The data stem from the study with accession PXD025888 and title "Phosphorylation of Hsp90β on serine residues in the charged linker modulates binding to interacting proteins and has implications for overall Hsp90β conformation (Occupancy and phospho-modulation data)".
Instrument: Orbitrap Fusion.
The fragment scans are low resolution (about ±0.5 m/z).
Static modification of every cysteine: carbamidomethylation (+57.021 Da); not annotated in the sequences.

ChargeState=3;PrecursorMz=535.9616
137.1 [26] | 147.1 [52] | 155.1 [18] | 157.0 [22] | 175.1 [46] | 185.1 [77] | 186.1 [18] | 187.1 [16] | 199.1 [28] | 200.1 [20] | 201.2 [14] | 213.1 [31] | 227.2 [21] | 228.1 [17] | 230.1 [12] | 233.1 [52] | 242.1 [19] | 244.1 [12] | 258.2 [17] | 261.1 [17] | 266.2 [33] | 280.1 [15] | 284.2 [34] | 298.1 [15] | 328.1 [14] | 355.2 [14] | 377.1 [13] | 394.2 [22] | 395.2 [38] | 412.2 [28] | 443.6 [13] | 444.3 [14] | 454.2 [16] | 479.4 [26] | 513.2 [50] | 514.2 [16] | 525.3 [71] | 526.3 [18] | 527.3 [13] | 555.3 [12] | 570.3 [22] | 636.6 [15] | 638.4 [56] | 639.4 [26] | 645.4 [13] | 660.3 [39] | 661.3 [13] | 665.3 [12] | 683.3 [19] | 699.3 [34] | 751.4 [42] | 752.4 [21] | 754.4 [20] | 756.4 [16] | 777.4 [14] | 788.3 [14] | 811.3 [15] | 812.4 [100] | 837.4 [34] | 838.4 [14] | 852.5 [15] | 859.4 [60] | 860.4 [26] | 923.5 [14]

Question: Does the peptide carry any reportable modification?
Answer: Yes, as follows: a heavy SILAC label on K15.

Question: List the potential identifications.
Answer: SSAAHTQATLLLQEK(+8.01) (very high, 99%)

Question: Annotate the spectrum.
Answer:
137.1: y1-H2O
147.1: a2
155.1: y1
157.0: b2-H2O
175.1: b2
284.2: y2
394.2: y3-H2O
395.2: y3-NH3
412.2: y3
454.2: b5
525.3: y4
555.3: b6
638.4: y5
639.4: y5 isotope
645.4: y11^2
665.3: b7-H2O
683.3: b7
751.4: y6
752.4: y6 isotope
754.4: b8
852.5: y7
923.5: y8

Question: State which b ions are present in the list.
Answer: b2, b5, b6, b7 and b8.

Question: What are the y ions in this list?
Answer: y1, y2, y3, y4, y5, y6, y7, y8 and y11.